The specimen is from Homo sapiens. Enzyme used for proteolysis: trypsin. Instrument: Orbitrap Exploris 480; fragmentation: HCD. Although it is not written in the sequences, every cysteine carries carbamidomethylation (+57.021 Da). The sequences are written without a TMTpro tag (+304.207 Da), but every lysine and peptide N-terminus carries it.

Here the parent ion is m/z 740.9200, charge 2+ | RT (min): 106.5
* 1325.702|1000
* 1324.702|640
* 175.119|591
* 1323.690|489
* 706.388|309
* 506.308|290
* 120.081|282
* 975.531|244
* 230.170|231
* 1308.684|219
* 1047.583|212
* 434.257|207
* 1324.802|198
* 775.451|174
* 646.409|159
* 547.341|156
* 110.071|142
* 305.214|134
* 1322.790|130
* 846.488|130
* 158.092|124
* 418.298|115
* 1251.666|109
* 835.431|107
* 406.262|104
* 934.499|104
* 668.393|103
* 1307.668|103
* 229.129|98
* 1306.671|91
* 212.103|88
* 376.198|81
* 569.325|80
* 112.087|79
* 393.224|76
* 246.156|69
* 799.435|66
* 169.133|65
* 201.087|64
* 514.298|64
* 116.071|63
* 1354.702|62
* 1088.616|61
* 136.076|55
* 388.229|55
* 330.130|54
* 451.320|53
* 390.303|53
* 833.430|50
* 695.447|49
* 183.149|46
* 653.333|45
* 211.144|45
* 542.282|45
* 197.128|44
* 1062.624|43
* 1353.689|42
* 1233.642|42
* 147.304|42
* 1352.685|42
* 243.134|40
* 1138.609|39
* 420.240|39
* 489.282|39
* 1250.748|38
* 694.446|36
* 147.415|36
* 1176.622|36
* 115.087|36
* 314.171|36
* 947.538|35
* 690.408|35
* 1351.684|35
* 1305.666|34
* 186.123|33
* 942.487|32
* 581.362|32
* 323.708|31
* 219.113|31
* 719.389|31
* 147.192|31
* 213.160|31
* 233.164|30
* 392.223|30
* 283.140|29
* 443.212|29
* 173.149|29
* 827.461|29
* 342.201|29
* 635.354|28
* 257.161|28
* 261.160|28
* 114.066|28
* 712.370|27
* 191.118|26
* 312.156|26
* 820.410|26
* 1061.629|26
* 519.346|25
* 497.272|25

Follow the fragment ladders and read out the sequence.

The precursor's neutral mass is 1479.825 Da, given m/z 740.9200 and charge 2+.

The y ladder begins at 19.018 (water plus a proton) and is read from the C-terminus:
y1 175.119: +156.101 = R
y2 246.156: +71.037 = A
y3 393.224: +147.068 = F
y4 506.308: +113.084 = L/I
y5 635.354: +129.046 = E
y6 706.388: +71.034 = A
y7 835.431: +129.043 = E
y8 934.499: +99.068 = V
y9 1047.583: +113.084 = L/I
Between the last y ion and the whole peptide (MH+): 433.25 = E with the terminal +304.21

The b ladder begins at 1.007 (a proton) and is read from the N-terminus:
b1 434.257: +433.250 = E with the terminal +304.21
b2 547.341: +113.084 = L/I
b3 646.409: +99.068 = V
b4 775.451: +129.042 = E
b5 846.488: +71.037 = A
b6 975.531: +129.043 = E
b7 1088.616: +113.085 = L/I
What remains between the final b ion and the whole peptide (MH+, less water)? 374.21 = an unresolved gap

Sequence matched: ELVEAELFAR (theoretical mass 1479.826 Da). Note that the steps do not separate L from I.

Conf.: near certain, 99%
Peak identities: 112.087 is immonium R-NH3; 120.081 is immonium F; 158.092 is y1-NH3; 175.119 is y1; 229.129 is y2-NH3; 246.156 is y2; 305.214 is cleaved tag; 314.171 is int. AEL; 330.130 is int. EAE; 342.201 is int. LVE; 376.198 is y3-NH3; 393.224 is y3; 406.262 is a1; 434.257 is b1; 443.212 is int. EAEL; 489.282 is y4-NH3; 506.308 is y4; 519.346 is a2; 547.341 is b2; 635.354 is y5; 646.409 is b3; 706.388 is y6; 775.451 is b4; 835.431 is y7; 846.488 is b5; 934.499 is y8; 947.538 is a6; 975.531 is b6; 1047.583 is y9; 1088.616 is b7
Further peaks fit a co-eluting peptide: TYVMPNAPVDEAIPLER (3+), giving 514.298 is y4; 569.325 is b2; 668.393 is b3; 799.435 is b4; 827.461 is y7; 942.487 is y8; 1138.609 is y10; 1323.690 is y12